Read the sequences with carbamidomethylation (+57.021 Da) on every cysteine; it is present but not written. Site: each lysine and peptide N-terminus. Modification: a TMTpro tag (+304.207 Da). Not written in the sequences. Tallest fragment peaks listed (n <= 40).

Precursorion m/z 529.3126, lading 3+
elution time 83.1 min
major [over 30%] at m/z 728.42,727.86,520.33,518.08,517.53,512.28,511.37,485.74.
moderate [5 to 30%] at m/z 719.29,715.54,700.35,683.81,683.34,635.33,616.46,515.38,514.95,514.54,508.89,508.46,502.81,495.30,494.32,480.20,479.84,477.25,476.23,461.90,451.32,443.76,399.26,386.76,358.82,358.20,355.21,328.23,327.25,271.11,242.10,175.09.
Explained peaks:
700.35  y7
517.53  b2 +VL
616.46  b3 +V
715.54  b4 +V
443.76  b6²⁺ +GN
635.33  b10²⁺
727.86  b12²⁺ +NA
Hits:
#1 VLVVGNPANTNAL	90%
Modifications: only the fixed ones | Formula: C64[13C]7H121N17[15N]2O21 | Error: -0.0 ppm | Share of listed intensity explained: 19% | Cleavages seen: 6 of 12 | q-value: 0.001 | Neutral mass: 1584.916 Da | Stretches of unproven order: V1-L2, G5-N6, P7-T10, N11-A12

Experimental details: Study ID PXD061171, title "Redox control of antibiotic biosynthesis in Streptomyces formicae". Taxonomy: Streptomyces formicae. Experimental condition: material: whole-cell biomass; medium: SFM agar; time: 5 days growth. Proteins were cut into peptides with trypsin. Setup: Orbitrap Eclipse, CID. Fragment masses are of low resolution, good to about 0.5 m/z.